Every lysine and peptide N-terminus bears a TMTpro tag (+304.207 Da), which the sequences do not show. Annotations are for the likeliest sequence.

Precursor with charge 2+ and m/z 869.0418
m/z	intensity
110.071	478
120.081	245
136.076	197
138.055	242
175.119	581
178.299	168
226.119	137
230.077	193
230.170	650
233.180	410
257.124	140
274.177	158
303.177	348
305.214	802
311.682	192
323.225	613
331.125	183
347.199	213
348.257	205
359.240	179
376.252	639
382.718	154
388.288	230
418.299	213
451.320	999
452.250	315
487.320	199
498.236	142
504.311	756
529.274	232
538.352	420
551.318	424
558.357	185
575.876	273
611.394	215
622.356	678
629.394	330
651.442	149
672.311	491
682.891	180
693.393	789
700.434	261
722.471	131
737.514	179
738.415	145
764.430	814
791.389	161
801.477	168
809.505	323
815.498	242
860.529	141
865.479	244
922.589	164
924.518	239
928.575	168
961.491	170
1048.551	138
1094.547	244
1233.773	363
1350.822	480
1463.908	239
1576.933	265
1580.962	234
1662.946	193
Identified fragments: 451.320 is y1 | 538.352 is y2 | 651.442 is y3 | 722.471 is y4 | 809.505 is y5 | 922.589 is y6 | 1233.773 is y9 | 376.252 is b1 | 504.311 is b2 | 815.498 is b5 | 928.575 is b6 | 348.257 is a1 | 860.529 is prec-NH3++ | 305.214 is cleaved tag
Candidates, best first:
  AQPTLISAISK [0.99]
PTMs: only the fixed ones
Elemental formula: C66[13C]14H139N15[15N]4O22
Precursor error: -0.2 ppm
Bond coverage: 8 of 10
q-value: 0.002
Protein: Fatty acid synthase (Fasn, P19096)
Location: 1861-1871
Organism: Mus musculus

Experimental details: The biological material was derived from Mus musculus. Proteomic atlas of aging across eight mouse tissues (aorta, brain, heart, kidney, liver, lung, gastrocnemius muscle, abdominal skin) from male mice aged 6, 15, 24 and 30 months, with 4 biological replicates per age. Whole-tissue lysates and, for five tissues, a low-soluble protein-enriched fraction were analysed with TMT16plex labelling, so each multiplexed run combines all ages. Sample details: strain: C57BL/6J; genotype: wild type; mixed in run: ages 6, 15, 24 and 30 months. Proteins were digested with trypsin. Instrument = Orbitrap Fusion Lumos.